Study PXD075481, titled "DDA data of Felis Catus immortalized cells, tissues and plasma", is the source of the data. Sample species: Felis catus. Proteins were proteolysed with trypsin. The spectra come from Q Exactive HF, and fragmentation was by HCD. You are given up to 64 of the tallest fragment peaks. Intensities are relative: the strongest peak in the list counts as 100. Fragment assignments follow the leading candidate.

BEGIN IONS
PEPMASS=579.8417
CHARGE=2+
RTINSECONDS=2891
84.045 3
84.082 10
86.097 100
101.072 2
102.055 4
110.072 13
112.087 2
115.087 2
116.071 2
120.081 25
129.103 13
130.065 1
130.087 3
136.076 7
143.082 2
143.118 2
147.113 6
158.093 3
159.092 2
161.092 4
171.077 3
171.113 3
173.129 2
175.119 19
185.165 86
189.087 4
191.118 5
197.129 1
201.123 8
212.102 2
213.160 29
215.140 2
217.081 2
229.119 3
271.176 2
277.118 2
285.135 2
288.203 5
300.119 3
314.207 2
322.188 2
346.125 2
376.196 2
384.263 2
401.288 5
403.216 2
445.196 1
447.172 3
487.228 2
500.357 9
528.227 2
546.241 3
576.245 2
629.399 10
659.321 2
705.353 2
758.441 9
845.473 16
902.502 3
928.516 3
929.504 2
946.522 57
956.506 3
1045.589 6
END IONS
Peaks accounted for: [(175.119, "y1"), (288.203, "y2"), (401.288, "y3"), (500.357, "y4"), (629.399, "y5"), (758.441, "y6"), (845.473, "y7"), (946.522, "y8"), (1045.589, "y9"), (213.160, "b2"), (314.207, "b3"), (659.321, "b6"), (158.093, "y1-NH3"), (271.176, "y2-NH3"), (384.263, "y3-NH3"), (928.516, "y8-H2O"), (185.165, "a2"), (161.092, "internal TS-CO"), (171.077, "internal TS-H2O"), (173.129, "internal VT-CO"), (189.087, "internal TS"), (201.123, "internal VT"), (217.081, "internal SE"), (229.119, "internal EV"), (346.125, "internal SEE"), (445.196, "internal SEEV"), (447.172, "internal TSEE"), (84.045, "imm E-H2O"), (86.097, "imm L/I"), (102.055, "imm E"), (112.087, "imm R-NH3")]
Rank 1: IVTSEEVILR [0.99]
Calculated mass: 1157.6656 Da
Share of listed intensity explained: 75%
Cleavages seen: 9 of 9
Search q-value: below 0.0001
Source protein: Ig-like domain-containing protein (NPTN, A0ABI8A4P9)
Residues the ladder does not order: none